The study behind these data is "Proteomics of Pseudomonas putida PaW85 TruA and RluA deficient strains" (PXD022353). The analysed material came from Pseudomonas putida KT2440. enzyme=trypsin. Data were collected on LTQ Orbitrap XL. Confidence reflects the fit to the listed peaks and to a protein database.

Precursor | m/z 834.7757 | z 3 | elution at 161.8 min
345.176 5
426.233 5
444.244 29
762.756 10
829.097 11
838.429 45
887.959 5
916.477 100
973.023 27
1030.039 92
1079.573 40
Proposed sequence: TDKVNLGVGVYC(cam)NEEGRIPLLR (confidence 90%)
Modifications: carbamidomethylation on C12
Error: -0.3 ppm
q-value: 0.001
Protein match: Aminotransferase (tyrB, Q88LG1)
Protein positions: 28-49
Organism: Pseudomonas putida
Fragment annotation: y14++ at 838.429, y15++ +V at 887.959, y16++ +G at 916.477, y17++ +L at 973.023, y18++ +N at 1030.039, y19++ +V at 1079.573, b3 +TDK at 345.176, b4 +V at 444.244, b4-H2O at 426.233, prec-NH3+++ at 829.097